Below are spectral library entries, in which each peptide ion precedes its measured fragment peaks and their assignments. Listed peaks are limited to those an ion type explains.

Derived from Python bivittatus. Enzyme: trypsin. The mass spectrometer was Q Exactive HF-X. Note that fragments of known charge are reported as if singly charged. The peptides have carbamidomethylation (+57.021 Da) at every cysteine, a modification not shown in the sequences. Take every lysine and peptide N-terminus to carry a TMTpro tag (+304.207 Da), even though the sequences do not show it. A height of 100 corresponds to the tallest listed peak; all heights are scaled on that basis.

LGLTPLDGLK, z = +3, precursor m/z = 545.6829
<peaks>
451.320	100 <y1>
689.452	99 <b4>
671.441	60 <b4-H2O>
588.404	60 <b3>
736.453	48 <y4>
621.426	46 <y3>
475.320	39 <b2>
326.171	38 <internal PLD>
183.149	38 <internal PL-CO>
418.299	21 <b1>
560.409	15 <a3>
564.404	15 <y2>
211.144	15 <internal PL>
946.588	14 <y6>
383.192	12 <internal PLDG>
849.537	10 <y5>
305.214	9 <cleaved tag>
661.457	9 <a4>
1071.637	8 <b8>
718.442	6 <y4-H2O>
768.493	6 <b5-H2O>
390.303	6 <a1>
928.579	5 <y6-H2O>
996.605	5 <b7-H2O>
899.588	4 <b6>
1014.615	3 <b7>
831.525	3 <y5-H2O>
427.218	3 <internal TPLD>
</peaks>
Posterior probability: 99%

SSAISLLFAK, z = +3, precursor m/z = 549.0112
<peaks>
732.421	100 <b5-H2O>
750.432	57 <b5>
522.357	55 <y2>
451.320	51 <y1>
669.425	48 <y3>
120.081	29 <immonium F>
863.516	23 <b6>
663.399	20 <b4>
845.505	19 <b6-H2O>
782.509	9 <y4>
305.214	8 <cleaved tag>
976.601	7 <b7>
532.307	6 <b3-H2O>
233.165	5 <internal LF-CO>
479.279	5 <b2>
835.521	5 <a6>
183.113	5 <internal IS-H2O>
191.118	4 <internal FA-CO>
201.123	4 <internal IS>
522.323	3 <a3>
392.247	3 <b1>
219.113	2 <internal FA>
173.128	2 <internal IS-CO>
635.404	2 <a4>
261.160	2 <internal LF>
461.269	2 <b2-H2O>
</peaks>
Posterior probability: 99%

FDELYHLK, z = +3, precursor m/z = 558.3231
<peaks>
110.072	100 <immonium H>
451.320	65 <y1>
809.437	64 <b4>
696.352	62 <b3>
564.404	59 <y2>
136.076	43 <immonium Y>
701.463	37 <y3>
567.310	23 <b2>
972.499	14 <b5>
781.441	11 <a4>
305.214	11 <cleaved tag>
668.357	9 <a3>
251.150	8 <internal HL>
301.130	7 <internal YH>
452.284	6 <b1>
223.155	6 <internal HL-CO>
944.505	5 <a5>
273.135	4 <internal YH-CO>
864.526	4 <y4>
</peaks>
Posterior probability: 99%

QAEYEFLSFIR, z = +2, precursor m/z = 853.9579
<peaks>
1706.900	100 <precursor>
175.119	24 <y1>
782.453	21 <y6>
925.458	19 <b5>
120.081	19 <immonium F>
1274.642	15 <y10>
1074.563	14 <y8>
305.214	13 <cleaved tag>
433.273	13 <b1>
633.353	10 <b3>
1072.527	9 <b6>
136.076	7 <immonium Y>
1203.602	5 <y9>
1254.633	5 <b8-H2O>
796.416	5 <b4>
522.304	5 <y4>
1402.689	4 <b9-NH3>
504.311	4 <b2>
271.176	4 <y2-NH3>
</peaks>
Posterior probability: 99%